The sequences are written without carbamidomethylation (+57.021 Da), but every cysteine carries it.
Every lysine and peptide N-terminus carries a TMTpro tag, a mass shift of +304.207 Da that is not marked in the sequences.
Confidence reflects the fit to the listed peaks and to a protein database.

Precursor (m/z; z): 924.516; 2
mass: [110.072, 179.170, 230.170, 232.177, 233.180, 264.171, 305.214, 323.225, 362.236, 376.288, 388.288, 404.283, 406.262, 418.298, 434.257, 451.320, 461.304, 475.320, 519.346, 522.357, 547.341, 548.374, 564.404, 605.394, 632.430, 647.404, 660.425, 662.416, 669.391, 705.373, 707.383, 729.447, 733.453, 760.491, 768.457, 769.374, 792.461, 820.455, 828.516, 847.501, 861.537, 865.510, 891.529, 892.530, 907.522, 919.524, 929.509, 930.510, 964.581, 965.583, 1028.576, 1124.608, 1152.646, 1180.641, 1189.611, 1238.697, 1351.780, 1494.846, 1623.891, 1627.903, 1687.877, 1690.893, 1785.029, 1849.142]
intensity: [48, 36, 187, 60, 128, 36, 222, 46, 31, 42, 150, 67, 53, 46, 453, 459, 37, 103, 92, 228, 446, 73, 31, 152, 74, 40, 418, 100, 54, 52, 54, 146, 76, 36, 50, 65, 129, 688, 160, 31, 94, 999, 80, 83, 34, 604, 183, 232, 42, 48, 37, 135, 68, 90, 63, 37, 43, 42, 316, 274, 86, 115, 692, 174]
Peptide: ELICVPYM(+15.99)AK
Certainty: uncertain, 55%
Close rivals: EIICVPYM(+15.99)AK (uncertain, 40%)
Neutral mass: 1847.017 Da
Peak labels (best match): 305.214: tag ion | 406.262: a_1 | 434.257: b_1 | 451.320: y_1 | 519.346: a_2 | 522.357: y_2 | 547.341: b_2 | 605.394: y_3-CH4SO | 632.430: a_3 | 660.425: b_3 | 669.391: y_3 | 768.457: y_4-CH4SO | 792.461: a_4 | 820.455: b_4 | 865.510: y_5-CH4SO | 891.529: a_5 | 892.530: a_5 isotope | 919.524: b_5 | 929.509: y_5 | 964.581: y_6-CH4SO | 965.583: y_6-CH4SO isotope | 1028.576: y_6 | 1124.608: y_7-CH4SO

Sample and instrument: The sample derives from Python bivittatus. Sample details: material: heart ventricle tissue; mixed: pooled feeding timepoints (TMT multiplex). Proteins were subjected to digestion with trypsin. The instrument used was Q Exactive HF-X. Fragment m/z values are singly charged equivalents where a charge could be assigned, and as recorded otherwise.